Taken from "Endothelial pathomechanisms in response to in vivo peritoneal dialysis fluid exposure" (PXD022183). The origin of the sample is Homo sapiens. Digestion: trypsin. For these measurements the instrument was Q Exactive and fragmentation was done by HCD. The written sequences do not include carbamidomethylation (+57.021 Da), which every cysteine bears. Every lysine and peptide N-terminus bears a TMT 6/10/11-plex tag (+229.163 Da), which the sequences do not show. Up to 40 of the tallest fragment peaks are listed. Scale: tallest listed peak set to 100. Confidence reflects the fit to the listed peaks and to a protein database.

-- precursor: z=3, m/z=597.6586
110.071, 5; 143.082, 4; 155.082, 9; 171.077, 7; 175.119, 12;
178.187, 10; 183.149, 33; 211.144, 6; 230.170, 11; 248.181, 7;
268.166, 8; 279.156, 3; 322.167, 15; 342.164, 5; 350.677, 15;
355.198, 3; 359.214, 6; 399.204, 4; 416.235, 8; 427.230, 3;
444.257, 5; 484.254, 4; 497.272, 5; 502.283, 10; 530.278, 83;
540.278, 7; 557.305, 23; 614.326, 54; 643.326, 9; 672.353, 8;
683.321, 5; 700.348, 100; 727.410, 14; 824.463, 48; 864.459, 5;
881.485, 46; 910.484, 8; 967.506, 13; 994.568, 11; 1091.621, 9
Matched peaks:
175.119  y(1) +R
444.257  y(4) +P[Oxidation]GV
557.305  y(5) +P[Oxidation]
279.156  y(5)++
614.326  y(6) +G
727.410  y(7) +I
824.463  y(8) +P
881.485  y(9) +G
994.568  y(10) +L
1091.621  y(11) +P
359.214  b(1) +E
416.235  b(2) +G
530.278  b(3) +N
643.326  b(4) +P[Oxidation]
700.348  b(5) +G
910.484  b(7) +PL
967.506  b(8) +G
427.230  y(4)-NH3
540.278  y(5)-NH3
864.459  y(9)-NH3
683.321  b(5)-NH3
502.283  a(3)
672.353  a(5)
143.082  int P[Oxidation]G-CO
155.082  int GP
171.077  int P[Oxidation]G
183.149  int PL-CO
211.144  int PL
268.166  int GPL
230.170  whole tag
Putative IDs:
1. EGNP[Oxidation]GPLGPIGP[Oxidation]P[Oxidation]GVR (0.75)